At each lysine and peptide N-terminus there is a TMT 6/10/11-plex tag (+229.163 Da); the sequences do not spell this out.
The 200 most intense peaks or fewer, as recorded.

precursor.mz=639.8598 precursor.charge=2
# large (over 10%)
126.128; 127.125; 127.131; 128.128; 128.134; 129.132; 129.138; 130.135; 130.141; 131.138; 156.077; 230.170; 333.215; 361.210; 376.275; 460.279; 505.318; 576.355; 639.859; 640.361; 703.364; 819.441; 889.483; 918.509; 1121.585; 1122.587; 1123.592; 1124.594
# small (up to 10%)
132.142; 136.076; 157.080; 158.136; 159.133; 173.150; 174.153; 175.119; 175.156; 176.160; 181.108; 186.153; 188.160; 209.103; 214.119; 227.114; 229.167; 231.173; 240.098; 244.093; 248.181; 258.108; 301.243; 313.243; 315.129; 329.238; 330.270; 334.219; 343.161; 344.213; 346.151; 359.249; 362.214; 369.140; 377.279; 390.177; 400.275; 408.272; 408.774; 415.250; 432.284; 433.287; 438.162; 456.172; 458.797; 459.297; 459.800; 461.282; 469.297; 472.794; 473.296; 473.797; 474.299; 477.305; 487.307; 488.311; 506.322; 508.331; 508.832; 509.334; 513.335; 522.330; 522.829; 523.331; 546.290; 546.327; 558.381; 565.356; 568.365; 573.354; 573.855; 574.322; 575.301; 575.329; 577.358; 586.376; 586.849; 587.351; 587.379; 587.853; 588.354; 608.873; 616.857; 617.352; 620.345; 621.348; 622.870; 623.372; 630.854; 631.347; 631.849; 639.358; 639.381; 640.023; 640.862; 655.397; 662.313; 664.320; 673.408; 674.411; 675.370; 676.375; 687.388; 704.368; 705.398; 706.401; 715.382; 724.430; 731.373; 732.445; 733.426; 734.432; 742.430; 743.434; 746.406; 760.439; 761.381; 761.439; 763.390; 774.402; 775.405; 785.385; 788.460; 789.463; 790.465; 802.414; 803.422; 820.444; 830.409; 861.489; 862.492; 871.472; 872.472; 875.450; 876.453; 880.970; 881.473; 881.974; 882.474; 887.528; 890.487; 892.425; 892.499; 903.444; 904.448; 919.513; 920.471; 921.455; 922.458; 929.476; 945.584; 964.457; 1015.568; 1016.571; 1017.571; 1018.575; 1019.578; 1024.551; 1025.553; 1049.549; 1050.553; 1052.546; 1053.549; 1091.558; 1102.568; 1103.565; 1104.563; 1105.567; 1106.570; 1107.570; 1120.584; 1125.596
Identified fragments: 376.275 = y1 +K | 505.318 = y2 +E | 576.355 = y3 +A | 705.398 = y4 +E | 819.441 = y5 +N | 918.509 = y6 +V | 361.210 = b1 +M | 460.279 = b2 +V | 574.322 = b3 +N | 703.364 = b4 +E | 774.402 = b5 +A | 903.444 = b6 +E | 359.249 = y1-NH3 | 487.307 = y2-H2O | 687.388 = y4-H2O | 802.414 = y5-NH3 | 333.215 = a1 | 432.284 = a2 | 546.327 = a3 | 675.370 = a4 | 746.406 = a5 | 875.450 = a6 | 630.854 = precursor-H2O++ | 631.347 = precursor-NH3++ | 639.859 = precursor++ | 315.129 = internal-NEA | 343.161 = internal-VNE | 230.170 = tag ion | 126.128 = tag reporter | 127.125 = tag reporter | 127.131 = tag reporter | 128.128 = tag reporter | 128.134 = tag reporter | 129.132 = tag reporter | 129.138 = tag reporter | 130.135 = tag reporter | 130.141 = tag reporter | 131.138 = tag reporter | 132.142 = tag reporter 13C | 231.173 = tag ion 13C | 334.219 = a1 13C | 362.214 = b1 13C | 377.279 = y1 13C | 433.287 = a2 13C | 461.282 = b2 13C | 488.311 = y2-H2O 13C | 506.322 = y2 13C | 575.329 = b3 13C | 577.358 = y3 13C | 631.849 = precursor-NH3++ 13C | 640.361 = precursor++ 13C | 640.862 = precursor++ 13C2 | 676.375 = a4 13C | 704.368 = b4 13C | 706.401 = y4 13C | 775.405 = b5 13C | 803.422 = y5-NH3 13C | 820.444 = y5 13C | 876.453 = a6 13C | 904.448 = b6 13C | 919.513 = y6 13C
Interpretation: MVNEAEK
Match confidence: 99%
Modified residues: only the fixed ones
Calculated mass: 1277.7055 Da
Error: -0.4 ppm
Share of listed intensity explained: 67%
Backbone bonds with an ion: 6 of 6
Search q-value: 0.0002
Neutral mass: 1277.705 Da

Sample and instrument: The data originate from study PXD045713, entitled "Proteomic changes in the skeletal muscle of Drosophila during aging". The material is from Drosophila melanogaster. Experimental condition: run type: fraction series; strain: w1118; material: thorax (skeletal muscle), male; mixed conditions: age 1 week and 8 weeks; fraction: 12. Digest: trypsin. The peptide ions were fragmented by HCD; the mass spectrometer was Orbitrap Fusion.